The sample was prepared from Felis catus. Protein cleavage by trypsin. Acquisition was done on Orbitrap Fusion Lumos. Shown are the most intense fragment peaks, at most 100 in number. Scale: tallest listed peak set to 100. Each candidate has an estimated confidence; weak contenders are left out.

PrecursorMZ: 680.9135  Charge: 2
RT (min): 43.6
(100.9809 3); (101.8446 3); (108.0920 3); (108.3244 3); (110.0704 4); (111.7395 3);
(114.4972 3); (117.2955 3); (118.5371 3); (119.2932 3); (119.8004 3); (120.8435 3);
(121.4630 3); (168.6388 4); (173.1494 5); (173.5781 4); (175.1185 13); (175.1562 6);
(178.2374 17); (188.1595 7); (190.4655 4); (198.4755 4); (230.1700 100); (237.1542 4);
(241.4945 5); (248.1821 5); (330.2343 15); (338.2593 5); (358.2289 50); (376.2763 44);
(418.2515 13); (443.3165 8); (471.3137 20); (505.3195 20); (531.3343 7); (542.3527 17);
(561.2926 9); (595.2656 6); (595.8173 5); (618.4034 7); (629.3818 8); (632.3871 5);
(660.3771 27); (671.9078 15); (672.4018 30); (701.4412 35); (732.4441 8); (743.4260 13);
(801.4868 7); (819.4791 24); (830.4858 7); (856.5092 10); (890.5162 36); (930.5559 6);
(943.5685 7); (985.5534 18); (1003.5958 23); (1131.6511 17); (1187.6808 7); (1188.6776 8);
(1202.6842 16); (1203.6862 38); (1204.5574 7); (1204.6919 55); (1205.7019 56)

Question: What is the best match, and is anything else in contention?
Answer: (tmt)-QIASNLEK(tmt), 0.99

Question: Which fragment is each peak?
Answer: 230.1700 (intact tag), 330.2343 (a1), 358.2289 (b1), 376.2763 (y1), 443.3165 (a2), 471.3137 (b2), 505.3195 (y2), 542.3527 (b3), 618.4034 (y3), 629.3818 (b4), 671.9078 (p-H2O++), 672.4018 (p-NH3++), 732.4441 (y4), 743.4260 (b5), 819.4791 (y5), 856.5092 (b6), 890.5162 (y6), 985.5534 (b7), 1003.5958 (y7)

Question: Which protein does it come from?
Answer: Myosin heavy chain 10 (MYH10, A0ABI7Z1Y0), residues 1462 to 1469.

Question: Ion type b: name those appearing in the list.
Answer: b1, b2, b3, b4, b5, b6 and b7.

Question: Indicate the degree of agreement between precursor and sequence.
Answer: Calculated m/z 680.9137 implies an error of -0.2 ppm.

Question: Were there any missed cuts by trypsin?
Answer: No missed sites.